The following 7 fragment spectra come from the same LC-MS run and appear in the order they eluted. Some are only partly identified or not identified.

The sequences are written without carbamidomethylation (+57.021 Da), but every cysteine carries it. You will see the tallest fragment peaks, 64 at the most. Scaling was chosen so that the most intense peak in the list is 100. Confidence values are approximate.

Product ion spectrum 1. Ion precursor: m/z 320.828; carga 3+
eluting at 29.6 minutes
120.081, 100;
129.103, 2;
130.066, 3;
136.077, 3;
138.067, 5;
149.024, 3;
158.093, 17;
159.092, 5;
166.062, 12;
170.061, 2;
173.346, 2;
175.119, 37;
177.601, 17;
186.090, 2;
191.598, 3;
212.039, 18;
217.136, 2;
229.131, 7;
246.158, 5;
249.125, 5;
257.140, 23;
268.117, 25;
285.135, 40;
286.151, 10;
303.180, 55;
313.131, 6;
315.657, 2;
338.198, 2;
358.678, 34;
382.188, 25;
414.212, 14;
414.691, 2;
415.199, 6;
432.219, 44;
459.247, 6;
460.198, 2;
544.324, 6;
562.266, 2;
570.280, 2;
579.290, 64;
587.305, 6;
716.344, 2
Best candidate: PFHFEGAR (0.99)
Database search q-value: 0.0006; Source protein: Cell division protein FtsZ (ftsZ, Q57C84); Position in protein: 138-145
Fragment ions: 175.119 is y1 +R; 246.158 is y2 +A; 303.180 is y3 +G; 432.219 is y4 +E; 579.290 is y5 +F; 716.344 is y6 +H; 358.678 is y6++; 382.188 is b3 +PFH; 191.598 is b3++; 158.093 is y1-NH3; 229.131 is y2-NH3; 286.151 is y3-NH3; 414.212 is y4-H2O; 415.199 is y4-NH3; 562.266 is y5-NH3; 217.136 is a2; 257.140 is internal FH-CO; 285.135 is internal FH; 120.081 is imm. F

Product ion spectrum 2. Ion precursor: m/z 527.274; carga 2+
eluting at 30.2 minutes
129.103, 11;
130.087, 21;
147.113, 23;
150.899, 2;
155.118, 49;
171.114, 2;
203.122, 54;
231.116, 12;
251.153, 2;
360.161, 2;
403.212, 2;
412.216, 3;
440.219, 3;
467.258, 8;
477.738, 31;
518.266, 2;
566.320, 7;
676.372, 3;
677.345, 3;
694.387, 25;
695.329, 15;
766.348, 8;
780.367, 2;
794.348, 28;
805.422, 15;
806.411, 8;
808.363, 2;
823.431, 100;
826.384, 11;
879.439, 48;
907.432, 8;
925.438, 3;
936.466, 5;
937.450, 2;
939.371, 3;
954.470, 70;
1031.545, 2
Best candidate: no reliable match

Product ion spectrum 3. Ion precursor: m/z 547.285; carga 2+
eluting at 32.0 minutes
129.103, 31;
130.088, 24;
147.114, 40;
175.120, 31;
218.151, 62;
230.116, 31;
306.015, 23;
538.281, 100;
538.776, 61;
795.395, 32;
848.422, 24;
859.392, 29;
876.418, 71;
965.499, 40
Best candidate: QGLGALNAEAK plus a sodium ion in place of a proton (+21.982 Da), site not determined (0.40)
Fragment ions: 147.114 is y1 +K; 218.151 is y2 +A; 795.395 is y8; 965.499 is y10 +GL; 876.418 is b9; 129.103 is y1-H2O; 130.088 is y1-NH3; 859.392 is b9-NH3; 848.422 is a9; 538.281 is precursor-H2O++; 538.776 is precursor-NH3++

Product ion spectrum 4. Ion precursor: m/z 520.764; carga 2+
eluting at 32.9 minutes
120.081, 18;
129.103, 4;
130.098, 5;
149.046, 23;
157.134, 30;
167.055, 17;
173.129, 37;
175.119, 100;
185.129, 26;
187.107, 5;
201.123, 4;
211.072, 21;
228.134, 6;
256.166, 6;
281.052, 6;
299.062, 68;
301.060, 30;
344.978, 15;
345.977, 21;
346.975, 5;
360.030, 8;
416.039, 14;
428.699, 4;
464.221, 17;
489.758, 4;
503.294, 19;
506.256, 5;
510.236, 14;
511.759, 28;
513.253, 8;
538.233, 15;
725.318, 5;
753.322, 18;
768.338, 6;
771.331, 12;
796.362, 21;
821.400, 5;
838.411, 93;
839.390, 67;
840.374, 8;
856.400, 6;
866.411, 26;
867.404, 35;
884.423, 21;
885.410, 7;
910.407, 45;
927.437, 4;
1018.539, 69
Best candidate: IAAMESAGIR with a sodium ion in place of a proton (+21.982 Da) (unlocalised) (0.90)
Source protein: Succinate--CoA ligase [ADP-forming] subunit alpha (sucD, Q57AX3); Position in protein: 273-282
Fragment ions: 175.119 is y1 +R; 503.294 is y5; 856.400 is y8 +AME(+21.98); 428.699 is y8++; 927.437 is y9 +A; 464.221 is y9++; 185.129 is b2 +IA; 256.166 is b3 +A; 538.233 is b5 +ME(+21.98); 753.322 is b8 +SAG; 866.411 is b9 +I; 768.338 is y7-NH3; 910.407 is y9-NH3; 157.134 is a2; 510.236 is a5; 838.411 is a9; 511.759 is precursor-H2O++

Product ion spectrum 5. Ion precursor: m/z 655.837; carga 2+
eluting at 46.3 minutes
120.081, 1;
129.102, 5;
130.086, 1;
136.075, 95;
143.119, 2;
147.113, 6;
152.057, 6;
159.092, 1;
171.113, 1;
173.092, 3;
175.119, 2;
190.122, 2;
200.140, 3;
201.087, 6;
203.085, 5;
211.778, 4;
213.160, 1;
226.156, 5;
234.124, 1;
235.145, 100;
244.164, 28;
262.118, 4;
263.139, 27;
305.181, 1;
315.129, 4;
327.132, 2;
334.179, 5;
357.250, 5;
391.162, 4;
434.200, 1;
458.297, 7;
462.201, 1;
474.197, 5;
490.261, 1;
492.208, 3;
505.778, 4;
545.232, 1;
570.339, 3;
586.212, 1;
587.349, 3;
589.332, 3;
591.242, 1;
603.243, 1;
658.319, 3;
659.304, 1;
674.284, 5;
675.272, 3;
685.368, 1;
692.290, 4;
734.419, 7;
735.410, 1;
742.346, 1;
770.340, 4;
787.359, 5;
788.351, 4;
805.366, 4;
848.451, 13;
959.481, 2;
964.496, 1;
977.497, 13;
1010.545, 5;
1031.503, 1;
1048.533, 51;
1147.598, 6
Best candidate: YVAENFETLPK (0.99)
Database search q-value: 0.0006; Source protein: Histidine--tRNA ligase (hisS, Q579Q8); Position in protein: 95-105
Fragment ions: 147.113 is y1 +K; 244.164 is y2 +P; 357.250 is y3 +L; 458.297 is y4 +T; 587.349 is y5 +E; 734.419 is y6 +F; 848.451 is y7 +N; 977.497 is y8 +E; 1048.533 is y9 +A; 1147.598 is y10 +V; 263.139 is b2 +YV; 334.179 is b3 +A; 129.102 is y1-H2O; 130.086 is y1-NH3; 226.156 is y2-H2O; 959.481 is y8-H2O; 1031.503 is y9-NH3; 235.145 is a2; 143.119 is internal VA-CO; 171.113 is internal VA; 173.092 is internal AE-CO; 201.087 is internal AE; 234.124 is internal NF-CO; 262.118 is internal NF; 315.129 is internal AEN; 391.162 is internal ENF; 462.201 is internal AENF; 492.208 is internal NFET; 120.081 is imm. F; 136.075 is imm. Y

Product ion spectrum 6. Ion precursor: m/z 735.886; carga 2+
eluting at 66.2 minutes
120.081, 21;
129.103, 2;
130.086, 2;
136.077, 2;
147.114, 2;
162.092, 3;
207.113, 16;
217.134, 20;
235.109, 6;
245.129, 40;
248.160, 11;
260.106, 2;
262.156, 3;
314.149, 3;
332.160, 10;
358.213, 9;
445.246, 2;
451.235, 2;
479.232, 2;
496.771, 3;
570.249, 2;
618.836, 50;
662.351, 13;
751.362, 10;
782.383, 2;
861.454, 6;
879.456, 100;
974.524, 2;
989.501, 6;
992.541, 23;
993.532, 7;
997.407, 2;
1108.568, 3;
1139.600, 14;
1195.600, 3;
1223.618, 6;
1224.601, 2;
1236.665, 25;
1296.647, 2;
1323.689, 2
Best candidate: FSPFLPVIGGGETK with a sodium ion in place of a proton (+21.982 Da); the site is not settled (0.90)
Source protein: NADH-ubiquinone oxidoreductase 39 kd subunit (BAB2_1002, Q2YJP7); Position in protein: 180-193
Fragment ions: 147.114 is y1 +K; 248.160 is y2 +T; 570.249 is y6; 879.456 is y9 +PVI; 992.541 is y10 +L; 496.771 is y10++; 1139.600 is y11 +F; 1236.665 is y12 +P; 618.836 is y12++; 1323.689 is y13 +S; 662.351 is y13++; 235.109 is b2 +FS; 332.160 is b3 +P; 479.232 is b4 +F; 1223.618 is b12; 129.103 is y1-H2O; 130.086 is y1-NH3; 861.454 is y9-H2O; 974.524 is y10-H2O; 314.149 is b3-H2O; 207.113 is a2; 451.235 is a4; 217.134 is internal PF-CO; 245.129 is internal PF; 358.213 is internal PFL; 445.246 is internal SPFL; 120.081 is imm. F

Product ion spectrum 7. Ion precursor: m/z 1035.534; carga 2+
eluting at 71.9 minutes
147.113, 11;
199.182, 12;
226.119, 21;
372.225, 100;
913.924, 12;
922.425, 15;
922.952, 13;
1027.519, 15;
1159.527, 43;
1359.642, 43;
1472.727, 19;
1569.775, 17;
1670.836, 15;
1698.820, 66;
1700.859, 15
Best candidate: ILQDQLSIFVNFEEPQK and a sodium ion in place of a proton (+21.982 Da), position not fixed by the fragments (0.40)
Fragment ions: 147.113 is y1 +K; 372.225 is y3 +PQ; 1159.527 is y9; 1359.642 is y11 +SI; 1472.727 is y12 +L; 922.425 is y15++ +QDQ; 1569.775 is b13; 1698.820 is b14 +E; 913.924 is y15-NH3++; 199.182 is a2; 1670.836 is a14

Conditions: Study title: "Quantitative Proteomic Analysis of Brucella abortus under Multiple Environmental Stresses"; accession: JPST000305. Species sampled: Brucella abortus. Sample conditions: strain: 104-M; material: cells. Proteolysis: trypsin. Mass spectrometer: Q Exactive.